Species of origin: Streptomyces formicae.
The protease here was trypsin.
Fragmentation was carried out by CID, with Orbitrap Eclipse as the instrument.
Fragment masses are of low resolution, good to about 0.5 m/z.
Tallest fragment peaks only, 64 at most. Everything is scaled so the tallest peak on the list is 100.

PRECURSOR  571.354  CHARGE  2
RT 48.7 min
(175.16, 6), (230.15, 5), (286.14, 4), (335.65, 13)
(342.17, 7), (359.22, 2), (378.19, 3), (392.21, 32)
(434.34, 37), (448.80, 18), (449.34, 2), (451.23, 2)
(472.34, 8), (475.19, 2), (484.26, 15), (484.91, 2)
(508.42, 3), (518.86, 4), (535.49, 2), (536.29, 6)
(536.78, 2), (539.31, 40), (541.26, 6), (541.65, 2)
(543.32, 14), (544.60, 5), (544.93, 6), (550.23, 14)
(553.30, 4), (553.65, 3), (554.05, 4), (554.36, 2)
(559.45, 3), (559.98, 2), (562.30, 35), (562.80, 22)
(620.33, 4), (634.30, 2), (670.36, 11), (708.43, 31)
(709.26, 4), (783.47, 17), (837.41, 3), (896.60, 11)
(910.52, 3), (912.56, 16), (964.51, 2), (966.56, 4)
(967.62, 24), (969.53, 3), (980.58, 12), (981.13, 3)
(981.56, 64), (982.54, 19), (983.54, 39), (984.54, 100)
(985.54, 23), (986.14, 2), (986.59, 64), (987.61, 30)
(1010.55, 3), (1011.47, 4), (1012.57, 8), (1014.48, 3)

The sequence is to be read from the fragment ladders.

Precursor m/z = 571.354, charge = 2+, neutral mass = 1140.693 Da.

Here is the y series, read from the C-terminus and starting from water plus a proton (19.018):
y1 175.16: +156.14 = R
y3 359.22: +184.06 = a gap that may be A + L/I, or P + S (this step gives no order)
y4 472.34: +113.12 = L/I
y6 708.43: +236.09 = a gap that may be H + V (this step gives no order)
Subtract the last y ion from the whole peptide (MH+): 433.27 = E with the terminal +304.21

b ions read from the N-terminal end; the starting point is a proton (1.007):
b1 434.34: +433.33 = E with the terminal +304.21
b3 670.36: +236.02 = a gap that may be H + V (this step gives no order)
b4 783.47: +113.11 = L/I
b5 896.60: +113.13 = L/I
b6 967.62: +71.02 = A
Remainder from the last b ion to MH+ minus water: 156.07 = R

Sequence with mass gaps: (tmtpro)-E[gap 236.02]LLAR. Any L could be I.

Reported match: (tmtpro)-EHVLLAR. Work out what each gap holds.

236.02: HV, 236.127 by calculation
Calculated mass 1140.694 Da; observed 1140.693 Da.

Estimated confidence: 99%
Annotation: y_1 175.16, y_3-NH3 342.17, y_3 359.22, b_4²⁺ 392.21, b_1 434.34, b_5²⁺ 448.80, y_4 472.34, b_6²⁺ 484.26, a_2 543.32, b_2-H2O 553.30, precursor-H2O²⁺ 562.30, b_3 670.36, y_6 708.43, y_6 isotope 709.26, b_4 783.47, b_5 896.60, b_6 967.62